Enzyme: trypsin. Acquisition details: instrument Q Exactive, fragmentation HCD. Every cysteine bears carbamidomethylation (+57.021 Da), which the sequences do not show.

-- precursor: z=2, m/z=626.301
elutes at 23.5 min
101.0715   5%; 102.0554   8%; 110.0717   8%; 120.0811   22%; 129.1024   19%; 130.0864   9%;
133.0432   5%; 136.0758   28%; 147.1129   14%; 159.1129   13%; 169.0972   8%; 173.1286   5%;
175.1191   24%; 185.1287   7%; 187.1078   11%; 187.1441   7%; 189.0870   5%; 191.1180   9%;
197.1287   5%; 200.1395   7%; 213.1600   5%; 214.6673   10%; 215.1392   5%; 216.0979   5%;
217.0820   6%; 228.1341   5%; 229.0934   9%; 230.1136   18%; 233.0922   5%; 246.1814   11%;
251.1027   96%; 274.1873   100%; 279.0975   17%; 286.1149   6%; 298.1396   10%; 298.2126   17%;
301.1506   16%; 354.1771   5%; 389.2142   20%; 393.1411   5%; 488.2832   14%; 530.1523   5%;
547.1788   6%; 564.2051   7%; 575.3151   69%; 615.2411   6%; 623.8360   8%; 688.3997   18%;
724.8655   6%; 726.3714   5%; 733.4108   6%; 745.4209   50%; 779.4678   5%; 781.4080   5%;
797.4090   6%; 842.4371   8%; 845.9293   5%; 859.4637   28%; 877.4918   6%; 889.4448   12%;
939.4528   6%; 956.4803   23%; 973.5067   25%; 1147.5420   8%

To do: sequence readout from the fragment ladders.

From precursor m/z 626.301 and charge 2+, the neutral mass comes to 1250.587 Da.

y ions read from the C-terminal end; the starting point is water plus a proton (19.018):
y1 175.1191: +156.1013 = R
y2 274.1873: +99.0682 = V
y3 389.2142: +115.0269 = D
y4 488.2832: +99.0690 = V
y5 575.3151: +87.0319 = S
y6 688.3997: +113.0846 = L/I
y7 745.4209: +57.0212 = G
y8 859.4637: +114.0428 = N
y9 973.5067: +114.0430 = N
Step from the last y ion to MH+: 278.09 = a gap that may be D + Y, or M + M(+15.99) (this step gives no order)

The b series is read from the N-terminus and starts from a proton (1.007):
b2 279.0975: +278.0902 = a gap that may be D + Y, or F + M, or M + M(+15.99) (this step gives no order)
b3 393.1411: +114.0436 = N
b5 564.2051: +171.0640 = a gap that may be G + N (this step gives no order)

What the steps support is {278.0902}NNGLSVDVR; they leave the rest open. L is written for L/I.

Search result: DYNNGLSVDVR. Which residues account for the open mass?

278.0902 Da is DY, whose residues add up to 278.090.
Its calculated mass is 1250.589 Da, and the precursor gives 1250.587.

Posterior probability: 99%
Ions assigned:
175.12,y1+
274.19,y2+
389.21,y3+
488.28,y4+
575.32,y5+
688.40,y6+
745.42,y7+
859.46,y8+
973.51,y9+
279.10,b2+
393.14,b3+
564.21,b5+
842.44,y8-NH3+
956.48,y9-NH3+
547.18,b5-NH3+
251.10,a2+
159.11,int SV-CO
169.10,int SV-H2O
187.11,int SV
229.09,int NN
286.11,int NNG
136.08,imm Y